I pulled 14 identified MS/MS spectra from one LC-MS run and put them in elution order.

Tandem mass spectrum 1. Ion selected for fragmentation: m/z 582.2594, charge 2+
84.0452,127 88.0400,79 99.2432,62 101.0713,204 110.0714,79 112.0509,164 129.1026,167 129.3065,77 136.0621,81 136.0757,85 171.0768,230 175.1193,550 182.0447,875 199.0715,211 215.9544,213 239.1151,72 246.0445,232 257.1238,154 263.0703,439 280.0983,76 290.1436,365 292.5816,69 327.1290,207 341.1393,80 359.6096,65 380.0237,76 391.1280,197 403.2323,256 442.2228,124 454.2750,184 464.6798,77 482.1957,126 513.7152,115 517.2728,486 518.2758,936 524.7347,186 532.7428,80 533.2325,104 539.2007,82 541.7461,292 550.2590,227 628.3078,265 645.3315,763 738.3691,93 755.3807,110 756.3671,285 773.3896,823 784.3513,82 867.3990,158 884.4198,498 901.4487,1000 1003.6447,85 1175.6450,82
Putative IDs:
- DM[+15.9949]QQQNLDR	0.99
PTMs: oxidation on M2 | Calculated monoisotopic mass: 1162.5037 Da | Error: +0.5 ppm | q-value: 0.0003 | Protein match: Uncharacterized protein (PBR_2493, D8DZD3) | Taxon: Segatella baroniae
Fragment annotation: 901.45 [y7], 773.39 [y6], 645.33 [y5], 175.12 [y1], 884.42 [y7-NH3], 517.27 [y4], 263.07 [b2], 290.14 [y2], 756.37 [y6-NH3], 628.31 [y5-NH3], 403.23 [y3], 550.26 [precursor-CH4SO++], 199.07 [b2-CH4SO], 327.13 [b3-CH4SO], 101.07 [immonium Q], 391.13 [b3], 257.12 [internal-QQ], 84.05 [immonium Q-NH3], 442.22 [y7-H2O++], 755.38 [y6-H2O], 88.04 [a1]

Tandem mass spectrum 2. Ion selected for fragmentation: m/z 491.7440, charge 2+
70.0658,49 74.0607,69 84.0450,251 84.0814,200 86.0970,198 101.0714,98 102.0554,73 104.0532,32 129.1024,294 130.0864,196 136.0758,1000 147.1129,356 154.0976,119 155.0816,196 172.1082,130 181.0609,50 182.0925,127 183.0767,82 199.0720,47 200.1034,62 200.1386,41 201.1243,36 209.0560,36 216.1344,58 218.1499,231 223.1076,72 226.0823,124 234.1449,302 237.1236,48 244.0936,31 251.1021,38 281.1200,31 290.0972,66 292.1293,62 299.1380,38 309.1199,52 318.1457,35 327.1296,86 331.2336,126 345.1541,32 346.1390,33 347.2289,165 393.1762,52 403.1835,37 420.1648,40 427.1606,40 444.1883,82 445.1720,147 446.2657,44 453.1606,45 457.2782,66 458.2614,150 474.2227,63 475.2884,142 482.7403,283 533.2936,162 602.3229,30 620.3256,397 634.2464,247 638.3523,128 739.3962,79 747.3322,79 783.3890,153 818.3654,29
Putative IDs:
- QAYSSDIAK	0.99
PTMs: none | Calculated monoisotopic mass: 981.4767 Da | Error: -3.3 ppm | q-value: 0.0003 | Protein match: Putative polysaccharide biosynthesis protein (PBR_2418, D8DUL9) | Taxon: Segatella baroniae
Fragment annotation: 136.08 [immonium Y], 620.33 [y6], 147.11 [y1], 129.10 [y1-H2O], 482.74 [precursor-H2O++], 84.05 [immonium Q-NH3], 634.25 [b6-H2O], 218.15 [y2], 84.08 [immonium K-NH3], 86.10 [immonium L/I], 130.09 [y1-NH3], 533.29 [y5], 783.39 [y7], 172.11 [a2], 182.09 [b2-H2O], 331.23 [y3], 101.07 [a1], 183.08 [b2-NH3], 747.33 [b7-H2O], 223.11 [internal-YS-CO], 290.10 [internal-SSD], 200.10 [b2], 453.16 [internal-YSSD], 446.27 [y4], 200.14 [y2-H2O], 251.10 [internal-YS], 403.18 [internal-SSDI], 201.12 [y2-NH3], 346.14 [b3-NH3], 345.15 [b3-H2O], 818.37 [b8-H2O]

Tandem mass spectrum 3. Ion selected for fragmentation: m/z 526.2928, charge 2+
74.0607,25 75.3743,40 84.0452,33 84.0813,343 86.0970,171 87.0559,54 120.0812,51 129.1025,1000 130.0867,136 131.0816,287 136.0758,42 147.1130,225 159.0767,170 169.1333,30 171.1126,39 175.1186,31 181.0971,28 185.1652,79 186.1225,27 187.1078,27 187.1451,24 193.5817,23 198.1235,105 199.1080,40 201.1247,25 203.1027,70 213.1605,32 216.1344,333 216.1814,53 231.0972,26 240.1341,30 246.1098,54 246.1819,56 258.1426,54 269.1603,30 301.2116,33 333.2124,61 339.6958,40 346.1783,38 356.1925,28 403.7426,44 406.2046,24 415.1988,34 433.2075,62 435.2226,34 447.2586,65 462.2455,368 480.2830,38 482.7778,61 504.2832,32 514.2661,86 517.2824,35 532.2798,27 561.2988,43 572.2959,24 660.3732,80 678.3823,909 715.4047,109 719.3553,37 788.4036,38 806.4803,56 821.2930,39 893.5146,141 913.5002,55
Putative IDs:
- SASKPTFSVK	0.99
PTMs: none | Calculated monoisotopic mass: 1050.5710 Da | Error: +0.1 ppm | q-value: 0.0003 | Protein match: Putative RagA protein (PBR_0001, D8DXH1) | Taxon: Segatella baroniae
Fragment annotation: 129.10 [y1-H2O], 678.38 [y6], 84.08 [immonium K-NH3], 216.13 [internal-SK], 131.08 [a2], 147.11 [y1], 159.08 [b2], 893.51 [y8], 130.09 [y1-NH3], 198.12 [internal-SK-H2O], 660.37 [y6-H2O], 447.26 [y8++], 433.21 [internal-PTFS], 333.21 [y3], 482.78 [y9++], 246.18 [y2], 806.48 [y7], 246.11 [b3], 120.08 [immonium F], 403.74 [y7++], 339.70 [y6++], 199.11 [internal-PT], 171.11 [internal-PT-CO], 480.28 [y4], 346.18 [internal-PTF], 435.22 [internal-TFSV], 356.19 [b4-H2O], 181.10 [internal-PT-H2O], 187.11 [internal-SV], 532.28 [internal-PTFSV], 74.06 [immonium T]

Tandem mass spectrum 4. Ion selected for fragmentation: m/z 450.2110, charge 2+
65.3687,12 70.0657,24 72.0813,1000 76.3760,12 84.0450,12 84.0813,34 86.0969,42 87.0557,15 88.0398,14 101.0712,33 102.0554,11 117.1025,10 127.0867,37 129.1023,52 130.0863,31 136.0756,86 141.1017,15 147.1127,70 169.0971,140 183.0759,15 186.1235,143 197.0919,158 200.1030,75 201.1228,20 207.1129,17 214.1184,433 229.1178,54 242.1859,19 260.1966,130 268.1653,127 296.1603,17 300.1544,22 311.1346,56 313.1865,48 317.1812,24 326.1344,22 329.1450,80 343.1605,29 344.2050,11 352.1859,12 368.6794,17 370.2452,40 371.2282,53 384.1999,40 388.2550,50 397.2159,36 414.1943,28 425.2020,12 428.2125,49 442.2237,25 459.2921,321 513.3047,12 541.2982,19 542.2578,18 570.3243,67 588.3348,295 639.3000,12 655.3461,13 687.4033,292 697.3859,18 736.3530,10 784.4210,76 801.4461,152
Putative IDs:
- YPTDFEK	0.90
PTMs: none | Calculated monoisotopic mass: 898.4072 Da | Error: +0.2 ppm | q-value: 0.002 | Protein match: Endopeptidase PepO (pepO, D8DUH8) | Taxon: Segatella baroniae
Fragment annotation: 136.08 [immonium Y], 147.11 [y1], 129.10 [y1-H2O], 84.08 [immonium K-NH3], 130.09 [y1-NH3], 70.07 [immonium P], 368.68 [y6++], 88.04 [immonium D], 84.05 [immonium E-H2O], 639.30 [y5], 102.06 [immonium E], 736.35 [y6]
Likely interfering peptide: VNVEAQLK [z=2] - 214.12 [b2], 260.20 [y2], 313.19 [b3], 388.26 [y3], 459.29 [y4], 588.33 [y5], 687.40 [y6], 801.45 [y7]

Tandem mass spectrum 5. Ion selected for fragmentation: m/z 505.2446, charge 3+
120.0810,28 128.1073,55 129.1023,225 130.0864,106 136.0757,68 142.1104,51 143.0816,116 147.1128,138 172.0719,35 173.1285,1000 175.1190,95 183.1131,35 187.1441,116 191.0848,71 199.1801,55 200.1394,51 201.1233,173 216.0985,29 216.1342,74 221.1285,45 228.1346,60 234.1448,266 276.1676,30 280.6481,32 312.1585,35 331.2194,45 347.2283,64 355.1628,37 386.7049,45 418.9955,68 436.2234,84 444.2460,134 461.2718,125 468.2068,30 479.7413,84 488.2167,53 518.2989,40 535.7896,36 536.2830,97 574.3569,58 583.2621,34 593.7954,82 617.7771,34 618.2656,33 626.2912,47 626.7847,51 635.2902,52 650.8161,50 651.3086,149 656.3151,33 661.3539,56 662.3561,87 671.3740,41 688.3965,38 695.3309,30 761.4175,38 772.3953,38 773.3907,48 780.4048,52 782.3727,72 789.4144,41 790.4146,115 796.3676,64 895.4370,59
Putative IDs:
- GGVDDLSPVDNNRR	0.90
PTMs: none | Calculated monoisotopic mass: 1512.7281 Da | Error: -10.6 ppm | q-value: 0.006 | Protein match: Putative immunoreactive 42kD antigen PG33 (PBR_2058, D8DWM4) | Taxon: Segatella baroniae
Fragment annotation: 175.12 [y1], 650.82 [y11++], 331.22 [y2], 535.79 [y9++]

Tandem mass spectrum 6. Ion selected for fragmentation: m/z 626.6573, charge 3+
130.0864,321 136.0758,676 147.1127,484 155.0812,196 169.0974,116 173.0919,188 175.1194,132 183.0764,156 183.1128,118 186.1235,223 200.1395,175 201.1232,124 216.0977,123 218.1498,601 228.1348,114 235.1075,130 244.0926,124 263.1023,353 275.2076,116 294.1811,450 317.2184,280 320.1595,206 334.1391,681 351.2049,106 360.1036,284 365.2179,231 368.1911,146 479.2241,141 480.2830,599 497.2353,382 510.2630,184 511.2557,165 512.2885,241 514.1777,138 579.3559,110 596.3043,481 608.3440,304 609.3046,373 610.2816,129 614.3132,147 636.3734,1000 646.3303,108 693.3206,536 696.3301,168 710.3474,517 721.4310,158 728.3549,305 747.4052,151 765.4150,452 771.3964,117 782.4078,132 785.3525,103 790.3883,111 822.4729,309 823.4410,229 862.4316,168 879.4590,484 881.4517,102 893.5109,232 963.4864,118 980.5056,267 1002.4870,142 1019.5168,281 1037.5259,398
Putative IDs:
- EAGKEVNLGTNEGVYVAK	0.99
PTMs: none | Calculated monoisotopic mass: 1876.9531 Da | Error: -1.6 ppm | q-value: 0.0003 | Protein match: Probable periplasmic serine endoprotease DegP-like (htrA, D8DWJ3) | Taxon: Segatella baroniae
Fragment annotation: 636.37 [y6], 136.08 [immonium Y], 218.15 [y2], 480.28 [y4], 710.35 [b7-H2O], 147.11 [y1], 879.46 [y8], 596.30 [b6-H2O], 765.42 [y7], 1037.53 [y10], 497.24 [b5-H2O], 130.09 [y1-NH3], 728.35 [b7], 1019.52 [y10-H2O], 317.22 [y3], 980.51 [y9], 186.12 [internal-GK], 320.16 [internal-GVY], 173.09 [a2], 510.26 [y10-H2O++], 200.14 [y2-H2O], 862.43 [y8-NH3], 183.08 [b2-H2O], 747.41 [y7-H2O], 614.31 [b6], 368.19 [b4-H2O], 201.12 [y2-NH3], 244.09 [internal-NE], 216.10 [internal-TN], 963.49 [y9-NH3], 228.13 [internal-NL], 579.36 [y5]

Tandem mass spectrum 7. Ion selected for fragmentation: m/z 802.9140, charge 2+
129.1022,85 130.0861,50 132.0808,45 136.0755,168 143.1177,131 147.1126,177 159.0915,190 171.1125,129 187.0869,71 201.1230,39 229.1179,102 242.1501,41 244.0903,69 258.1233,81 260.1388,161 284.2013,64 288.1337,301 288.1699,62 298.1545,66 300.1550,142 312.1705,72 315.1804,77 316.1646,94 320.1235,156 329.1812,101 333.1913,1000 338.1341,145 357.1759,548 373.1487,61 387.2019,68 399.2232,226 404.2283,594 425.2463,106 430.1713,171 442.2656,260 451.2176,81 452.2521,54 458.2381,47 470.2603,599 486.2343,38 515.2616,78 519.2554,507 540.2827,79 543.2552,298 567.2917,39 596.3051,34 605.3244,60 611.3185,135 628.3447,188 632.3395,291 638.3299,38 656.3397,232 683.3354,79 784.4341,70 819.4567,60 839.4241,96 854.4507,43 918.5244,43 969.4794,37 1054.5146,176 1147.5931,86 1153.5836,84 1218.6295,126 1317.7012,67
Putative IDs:
- TWVADNVTLSNGSIK	0.90
PTMs: none | Calculated monoisotopic mass: 1603.8206 Da | Error: -4.4 ppm | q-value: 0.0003 | Protein match: Type IV secretion system putative lipoprotein virB7 (PBR_0329, D8DXY0) | Taxon: Segatella baroniae
Fragment annotation: 288.13 [b2], 159.09 [immonium W], 147.11 [y1], 260.14 [a2], 1218.63 [y12], 1147.59 [y11], 129.10 [y1-H2O], 387.20 [b3], 1317.70 [y13], 819.46 [y8], 605.32 [y6], 130.09 [y1-NH3], 458.24 [b4], 918.52 [y9]

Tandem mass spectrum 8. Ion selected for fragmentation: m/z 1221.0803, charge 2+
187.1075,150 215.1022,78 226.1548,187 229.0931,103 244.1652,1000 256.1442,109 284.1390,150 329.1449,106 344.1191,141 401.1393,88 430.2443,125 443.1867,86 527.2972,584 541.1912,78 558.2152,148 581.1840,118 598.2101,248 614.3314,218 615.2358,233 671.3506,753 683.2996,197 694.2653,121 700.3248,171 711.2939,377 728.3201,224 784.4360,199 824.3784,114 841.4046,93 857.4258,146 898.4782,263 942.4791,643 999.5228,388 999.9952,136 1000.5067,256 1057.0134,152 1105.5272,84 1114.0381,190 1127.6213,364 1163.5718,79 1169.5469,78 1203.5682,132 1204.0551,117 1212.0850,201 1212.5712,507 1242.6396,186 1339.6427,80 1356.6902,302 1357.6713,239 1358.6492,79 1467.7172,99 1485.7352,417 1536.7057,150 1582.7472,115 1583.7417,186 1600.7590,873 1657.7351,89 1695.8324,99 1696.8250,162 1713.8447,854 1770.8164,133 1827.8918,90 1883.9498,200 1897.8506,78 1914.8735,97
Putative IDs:
- DVNNDGIIDENDKTNIGSPWPK	0.99
PTMs: none | Calculated monoisotopic mass: 2440.1506 Da | Error: -1.9 ppm | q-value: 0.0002 | Protein match: TonB-dependent receptor, plug (PBR_0363, D8DY14) | Taxon: Segatella baroniae
Fragment annotation: 244.17 [y2], 1600.76 [y14], 1713.84 [y15], 671.35 [y6], 942.48 [y17++], 527.30 [y4], 1212.57 [precursor-NH3++], 1485.74 [y13], 999.52 [y9], 711.29 [b7-NH3], 1127.62 [y10], 1356.69 [y12], 898.48 [y8], 598.21 [b6-NH3], 615.24 [b6], 728.32 [b7], 614.33 [y5], 1212.09 [precursor-H2O++], 1883.95 [y17], 784.44 [y7], 1114.04 [y20++], 226.15 [y2-H2O], 1583.74 [y14-NH3], 1242.64 [y11], 700.32 [a7], 1696.83 [y15-NH3], 1057.01 [y19++], 187.11 [a2], 284.14 [internal-PW], 558.22 [b5], 857.43 [y15++], 344.12 [internal-NND], 1000.00 [y18++], 1770.82 [b16], 430.24 [y3], 1582.75 [y14-H2O], 824.38 [b8-NH3], 256.14 [internal-PW-CO], 329.14 [b3], 229.09 [internal-NN], 1695.83 [y15-H2O], 1467.72 [y13-H2O], 1914.87 [b18], 841.40 [b8], 1657.74 [b15], 401.14 [internal-NNDG], 443.19 [b4], 1105.53 [y20-NH3++], 1163.57 [y21++], 1897.85 [b18-NH3], 215.10 [b2], 541.19 [b5-NH3]

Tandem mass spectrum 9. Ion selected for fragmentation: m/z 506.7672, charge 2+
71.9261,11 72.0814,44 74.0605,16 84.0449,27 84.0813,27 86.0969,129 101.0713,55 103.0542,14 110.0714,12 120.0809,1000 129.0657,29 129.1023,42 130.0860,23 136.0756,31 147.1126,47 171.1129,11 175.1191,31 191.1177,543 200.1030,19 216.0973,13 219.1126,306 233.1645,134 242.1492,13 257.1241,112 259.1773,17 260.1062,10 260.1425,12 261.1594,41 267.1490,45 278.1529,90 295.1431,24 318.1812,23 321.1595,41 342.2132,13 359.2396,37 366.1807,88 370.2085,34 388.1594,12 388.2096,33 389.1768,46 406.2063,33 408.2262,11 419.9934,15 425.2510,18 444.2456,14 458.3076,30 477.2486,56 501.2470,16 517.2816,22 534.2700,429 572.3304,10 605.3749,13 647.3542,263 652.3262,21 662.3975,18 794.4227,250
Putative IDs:
- AFFLGAQMK	0.99
PTMs: none | Calculated monoisotopic mass: 1011.5212 Da | Error: -1.3 ppm | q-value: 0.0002 | Protein match: Putative SusD/RagB family protein (PBR_2392, D8DUB6) | Taxon: Segatella baroniae
Fragment annotation: 120.08 [immonium F], 191.12 [a2], 534.27 [y5], 219.11 [b2], 647.35 [y6], 794.42 [y7], 233.16 [internal-FL-CO], 86.10 [immonium L/I], 257.12 [internal-GAQ], 278.15 [y2], 366.18 [b3], 477.25 [y4], 101.07 [immonium Q], 147.11 [y1], 267.15 [internal-FF-CO], 129.10 [y1-H2O], 261.16 [internal-FL], 370.21 [internal-LGAQ], 129.07 [internal-GA], 84.04 [immonium Q-NH3], 84.08 [immonium K-NH3], 295.14 [internal-FF], 130.09 [y1-NH3], 318.18 [internal-FLG], 200.10 [internal-AQ], 242.15 [internal-LGA], 260.14 [y2-H2O], 408.23 [internal-FFL], 171.11 [internal-LG], 260.11 [internal-QM]

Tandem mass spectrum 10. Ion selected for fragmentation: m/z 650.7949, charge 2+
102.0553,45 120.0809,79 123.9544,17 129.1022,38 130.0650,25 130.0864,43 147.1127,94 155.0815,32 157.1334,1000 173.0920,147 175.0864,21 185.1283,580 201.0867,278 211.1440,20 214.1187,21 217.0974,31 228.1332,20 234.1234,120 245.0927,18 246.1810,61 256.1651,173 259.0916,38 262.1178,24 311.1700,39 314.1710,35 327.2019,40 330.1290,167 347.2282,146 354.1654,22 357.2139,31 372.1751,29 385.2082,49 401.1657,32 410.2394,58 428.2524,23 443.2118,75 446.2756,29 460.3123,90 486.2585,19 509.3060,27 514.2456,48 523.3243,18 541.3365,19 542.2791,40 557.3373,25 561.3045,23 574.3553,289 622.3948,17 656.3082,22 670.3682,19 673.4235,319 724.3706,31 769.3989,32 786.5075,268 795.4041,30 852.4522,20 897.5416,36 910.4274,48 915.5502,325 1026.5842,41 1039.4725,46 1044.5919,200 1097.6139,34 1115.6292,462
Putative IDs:
- NFEDAYDWIK	0.90
PTMs: none | Calculated monoisotopic mass: 1299.5772 Da | Error: -1.5 ppm | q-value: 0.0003 | Protein match: Beta-galactosidase (PBR_1723, D8DW02) | Taxon: Segatella baroniae
Fragment annotation: 234.12 [a2], 147.11 [y1], 120.08 [immonium F], 910.43 [y7], 1039.47 [y8], 102.06 [immonium E], 130.09 [y1-NH3], 129.10 [y1-H2O], 724.37 [y5], 795.40 [y6], 446.28 [y3], 262.12 [b2], 561.30 [y4], 245.09 [b2-NH3]

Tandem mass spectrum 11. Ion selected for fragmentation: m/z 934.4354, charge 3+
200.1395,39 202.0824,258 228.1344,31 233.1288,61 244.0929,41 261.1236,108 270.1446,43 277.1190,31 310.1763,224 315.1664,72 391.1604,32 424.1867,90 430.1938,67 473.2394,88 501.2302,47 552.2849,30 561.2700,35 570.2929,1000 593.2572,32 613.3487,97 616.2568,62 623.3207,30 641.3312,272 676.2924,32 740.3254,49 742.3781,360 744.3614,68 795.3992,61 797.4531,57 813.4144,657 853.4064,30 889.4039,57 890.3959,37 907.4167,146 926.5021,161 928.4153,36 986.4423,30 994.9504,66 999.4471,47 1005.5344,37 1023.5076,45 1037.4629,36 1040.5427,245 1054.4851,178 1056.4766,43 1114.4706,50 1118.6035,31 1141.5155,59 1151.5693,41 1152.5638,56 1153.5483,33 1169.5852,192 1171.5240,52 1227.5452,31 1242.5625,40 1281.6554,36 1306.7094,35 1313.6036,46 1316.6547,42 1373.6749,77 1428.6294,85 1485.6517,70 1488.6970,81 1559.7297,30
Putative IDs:
- SNIDADKYFSTADGFENLATAPYYK	0.99
PTMs: none | Calculated monoisotopic mass: 2800.2868 Da | Error: -0.9 ppm | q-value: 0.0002 | Protein match: RagB/SusD domain protein (PBR_0731, D8DT52) | Taxon: Segatella baroniae
Fragment annotation: 570.29 [y4], 813.41 [y7], 742.38 [y6], 641.33 [y5], 202.08 [b2], 1040.54 [y9], 310.18 [y2], 1169.59 [y10], 1054.49 [b9], 926.50 [y8], 907.42 [b8], 261.12 [internal-PY], 424.19 [internal-PYY], 473.24 [y3], 1428.63 [b13], 1488.70 [y13], 1373.67 [y12], 315.17 [b3], 1485.65 [b14], 430.19 [b4], 994.95 [b18++], 616.26 [b6], 233.13 [internal-PY-CO], 795.40 [y7-H2O], 1141.52 [b10], 889.40 [b8-H2O], 1152.56 [y10-NH3], 501.23 [b5], 1313.60 [b12], 1023.51 [y9-NH3], 270.14 [internal-TAP], 1316.65 [y11], 244.09 [internal-EN], 1151.57 [y10-H2O], 1242.56 [b11], 200.14 [internal-NI-CO], 890.40 [b8-NH3], 1037.46 [b9-NH3], 391.16 [internal-FEN], 228.13 [internal-NI], 277.12 [internal-FE], 552.28 [y4-H2O], 986.44 [b18-NH3++], 1559.73 [y14]

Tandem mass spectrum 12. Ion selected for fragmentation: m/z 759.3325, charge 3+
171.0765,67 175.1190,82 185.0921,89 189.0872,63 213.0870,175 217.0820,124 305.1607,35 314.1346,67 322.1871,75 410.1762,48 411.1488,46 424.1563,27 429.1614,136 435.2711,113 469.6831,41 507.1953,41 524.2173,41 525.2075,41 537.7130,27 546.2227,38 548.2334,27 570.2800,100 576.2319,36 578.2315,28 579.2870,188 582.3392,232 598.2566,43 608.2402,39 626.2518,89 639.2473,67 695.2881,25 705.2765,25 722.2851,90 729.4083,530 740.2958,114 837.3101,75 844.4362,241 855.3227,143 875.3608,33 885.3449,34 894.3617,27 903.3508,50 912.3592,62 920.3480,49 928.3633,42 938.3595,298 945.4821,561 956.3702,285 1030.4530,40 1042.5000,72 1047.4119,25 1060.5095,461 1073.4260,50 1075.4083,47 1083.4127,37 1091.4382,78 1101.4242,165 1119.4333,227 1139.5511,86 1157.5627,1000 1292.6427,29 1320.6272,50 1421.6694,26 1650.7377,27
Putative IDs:
- TDGSAGHNDTYPDTDFFLFR	0.99
PTMs: none | Calculated monoisotopic mass: 2274.9818 Da | Error: -2.7 ppm | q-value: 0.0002 | Protein match: Outer membrane protein (PBR_0331, D8DXY2) | Taxon: Segatella baroniae
Fragment annotation: 1157.56 [y9], 945.48 [y7], 729.41 [y5], 1060.51 [y8], 938.36 [b10-H2O], 956.37 [b10], 844.44 [y6], 582.34 [y4], 1119.43 [b11], 579.29 [y9++], 213.09 [internal-PD], 1101.42 [b11-H2O], 855.32 [b9], 429.16 [internal-PDTD], 217.08 [b2], 740.30 [b8], 435.27 [y3], 570.28 [y9-H2O++], 722.29 [b8-H2O], 185.09 [internal-PD-CO], 626.25 [b7], 1139.55 [y9-H2O], 175.12 [y1], 1091.44 [a11], 322.19 [y2], 837.31 [b9-H2O], 1042.50 [y8-H2O], 314.13 [internal-PDT], 189.09 [a2], 912.36 [b17-H2O++], 1320.63 [y10], 598.26 [a7], 469.68 [b10-H2O++], 1030.45 [y18++], 608.24 [b7-H2O], 576.23 [internal-PDTDF], 305.16 [y2-NH3], 424.16 [internal-GHND], 1650.74 [y13], 1421.67 [y11]

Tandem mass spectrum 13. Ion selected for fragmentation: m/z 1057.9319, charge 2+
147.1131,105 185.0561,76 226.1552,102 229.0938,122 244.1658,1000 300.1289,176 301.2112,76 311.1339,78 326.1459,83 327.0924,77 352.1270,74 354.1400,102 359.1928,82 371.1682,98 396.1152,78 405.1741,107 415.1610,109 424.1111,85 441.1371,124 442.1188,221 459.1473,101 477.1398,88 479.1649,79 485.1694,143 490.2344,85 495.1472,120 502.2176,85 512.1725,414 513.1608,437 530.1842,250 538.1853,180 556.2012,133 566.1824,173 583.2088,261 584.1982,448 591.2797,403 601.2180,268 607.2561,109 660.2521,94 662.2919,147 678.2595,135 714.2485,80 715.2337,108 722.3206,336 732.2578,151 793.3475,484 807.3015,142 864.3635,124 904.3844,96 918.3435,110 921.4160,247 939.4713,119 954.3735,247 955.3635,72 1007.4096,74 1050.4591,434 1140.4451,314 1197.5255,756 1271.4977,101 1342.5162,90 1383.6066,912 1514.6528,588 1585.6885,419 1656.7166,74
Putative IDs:
- DDGGNAAMWFEQAMTMDPK	0.99
PTMs: none | Calculated monoisotopic mass: 2113.8543 Da | Error: -2.4 ppm | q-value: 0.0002 | Protein match: TPR domain protein (PBR_1107, D8E017) | Taxon: Segatella baroniae
Fragment annotation: 244.17 [y2], 1383.61 [y11], 1197.53 [y10], 1514.65 [y12], 584.20 [b7-NH3], 513.16 [b6-NH3], 1050.46 [y9], 1585.69 [y13], 512.17 [b6-H2O], 591.28 [y5], 722.32 [y6], 601.22 [b7], 583.21 [b7-H2O], 530.18 [b6], 921.42 [y8], 442.12 [b5-NH3], 300.13 [internal-GGNA], 732.26 [b8], 441.14 [b5-H2O], 229.09 [internal-GGN], 918.34 [b9], 715.23 [b8-NH3], 405.17 [internal-FEQ], 147.11 [y1], 226.16 [y2-H2O], 459.15 [b5], 904.38 [y8-NH3], 490.23 [y4], 359.19 [y3], 714.25 [b8-H2O], 479.16 [internal-MTMD], 327.09 [b4-H2O], 1656.72 [y14]

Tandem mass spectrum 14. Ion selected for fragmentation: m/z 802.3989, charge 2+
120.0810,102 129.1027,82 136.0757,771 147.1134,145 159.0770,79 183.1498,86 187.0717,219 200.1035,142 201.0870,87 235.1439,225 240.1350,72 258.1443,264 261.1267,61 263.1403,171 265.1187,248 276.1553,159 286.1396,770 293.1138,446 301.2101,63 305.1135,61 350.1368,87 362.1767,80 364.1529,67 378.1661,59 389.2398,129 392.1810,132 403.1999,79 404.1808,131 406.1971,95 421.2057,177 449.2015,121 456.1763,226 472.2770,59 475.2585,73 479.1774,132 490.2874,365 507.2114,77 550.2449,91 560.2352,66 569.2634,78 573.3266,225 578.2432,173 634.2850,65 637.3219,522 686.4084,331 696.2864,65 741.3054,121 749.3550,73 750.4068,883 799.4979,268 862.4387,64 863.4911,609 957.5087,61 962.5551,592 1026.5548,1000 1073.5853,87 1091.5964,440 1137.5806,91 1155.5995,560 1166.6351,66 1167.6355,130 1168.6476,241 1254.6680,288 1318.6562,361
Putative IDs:
- ADVYEYIIM[+15.9949]TLEK	0.99
PTMs: oxidation on M9 | Calculated monoisotopic mass: 1602.7851 Da | Error: -1.2 ppm | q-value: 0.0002 | Protein match: Putative lipoprotein (PBR_0364, D8DY15) | Taxon: Segatella baroniae
Fragment annotation: 1026.55 [y8], 750.41 [y6], 136.08 [immonium Y], 286.14 [b3], 863.49 [y7], 962.56 [y8-CH4SO], 1155.60 [y9], 637.32 [y5], 293.11 [internal-YE], 1091.60 [y9-CH4SO], 490.29 [y4], 1318.66 [y10], 686.41 [y6-CH4SO], 1254.67 [y10-CH4SO], 799.50 [y7-CH4SO], 258.14 [a3], 265.12 [internal-YE-CO], 456.18 [internal-YEY], 235.14 [internal-VY-CO], 573.33 [y5-CH4SO], 187.07 [b2], 421.21 [a4], 578.24 [b5], 263.14 [internal-VY], 276.16 [y2], 147.11 [y1], 392.18 [internal-VYE], 389.24 [y3], 449.20 [b4], 741.31 [b6], 406.20 [internal-EYI], 1137.58 [y9-H2O], 129.10 [y1-H2O], 362.18 [internal-IM[+15.9949]T], 159.08 [a2], 569.26 [internal-YEYI], 507.21 [internal-DVYE], 475.26 [internal-IIM[+15.9949]T], 560.24 [b5-H2O], 261.13 [internal-IM[+15.9949]], 472.28 [y4-H2O], 378.17 [internal-DVY]

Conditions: Species sampled: Segatella baroniae B14. Protein extraction, SDS-PAGE, in-gel tryptic digest, STAGE tips; nano-LC (C18, 110 min gradient) on Q Exactive HF-X, label-free quantification with MaxQuant. Sample conditions: strain: B14; material: cells; medium: M2-B. The protease used was trypsin. Method used for fragmentation: HCD.